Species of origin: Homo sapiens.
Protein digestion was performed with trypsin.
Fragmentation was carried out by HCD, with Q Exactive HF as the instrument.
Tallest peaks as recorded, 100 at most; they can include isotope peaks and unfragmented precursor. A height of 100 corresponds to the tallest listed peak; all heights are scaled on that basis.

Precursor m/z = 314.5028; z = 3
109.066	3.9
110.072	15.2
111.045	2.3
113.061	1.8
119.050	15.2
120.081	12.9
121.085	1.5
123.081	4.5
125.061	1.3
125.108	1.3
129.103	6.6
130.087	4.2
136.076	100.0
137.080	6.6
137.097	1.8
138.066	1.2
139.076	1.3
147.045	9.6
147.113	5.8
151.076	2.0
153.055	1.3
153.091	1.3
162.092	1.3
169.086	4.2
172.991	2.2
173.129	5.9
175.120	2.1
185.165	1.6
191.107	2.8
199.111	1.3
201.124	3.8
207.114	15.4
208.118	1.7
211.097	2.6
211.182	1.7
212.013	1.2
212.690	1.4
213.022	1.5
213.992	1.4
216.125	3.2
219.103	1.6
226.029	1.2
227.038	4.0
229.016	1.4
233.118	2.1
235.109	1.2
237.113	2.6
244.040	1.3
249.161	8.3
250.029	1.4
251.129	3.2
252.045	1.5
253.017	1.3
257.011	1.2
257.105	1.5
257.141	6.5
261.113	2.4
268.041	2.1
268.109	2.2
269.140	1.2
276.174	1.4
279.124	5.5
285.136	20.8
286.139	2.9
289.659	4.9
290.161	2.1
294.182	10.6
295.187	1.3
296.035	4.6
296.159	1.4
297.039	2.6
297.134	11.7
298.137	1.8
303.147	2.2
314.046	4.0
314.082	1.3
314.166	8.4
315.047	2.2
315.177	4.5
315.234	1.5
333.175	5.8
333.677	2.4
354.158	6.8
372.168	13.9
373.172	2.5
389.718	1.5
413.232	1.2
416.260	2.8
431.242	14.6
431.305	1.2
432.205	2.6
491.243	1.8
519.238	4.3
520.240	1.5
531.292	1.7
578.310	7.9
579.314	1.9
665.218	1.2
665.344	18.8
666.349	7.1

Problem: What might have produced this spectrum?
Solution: {"YLSFHFK": "99%"}

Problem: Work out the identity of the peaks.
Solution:
110.072 immonium H
120.081 immonium F
121.085 immonium F+i
129.103 y(1)-H2O
130.087 y(1)-NH3
136.076 immonium Y
137.080 immonium Y+i
147.113 y(1)
173.129 int(LS-CO)
201.124 int(LS)
207.114 int(SF-CO)
208.118 int(SF-CO)+i
216.125 y(3)²⁺
235.109 int(SF)
249.161 a(2)
257.141 int(FH-CO)
276.174 y(2)-H2O
285.136 int(FH)
286.139 int(FH)+i
289.659 y(4)²⁺
290.161 y(4)²⁺+i
294.182 y(2)
295.187 y(2)+i
333.175 y(5)²⁺
333.677 y(5)²⁺+i
354.158 int(SFH-H2O)
372.168 int(SFH)
373.172 int(SFH)+i
389.718 y(6)²⁺
413.232 y(3)-H2O
431.242 y(3)
432.205 int(FHF)
519.238 int(SFHF)
520.240 int(SFHF)+i
578.310 y(4)
579.314 y(4)+i
665.344 y(5)
666.349 y(5)+i

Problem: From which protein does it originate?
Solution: Biliverdin reductase A (BLVRA, P53004), residues 228 to 234.

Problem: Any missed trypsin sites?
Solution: No missed sites.

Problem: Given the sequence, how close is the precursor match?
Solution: Calculated m/z 314.5008 implies an error of +6.2 ppm.

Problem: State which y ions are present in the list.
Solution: y1, y2, y3, y4, y5 and y6.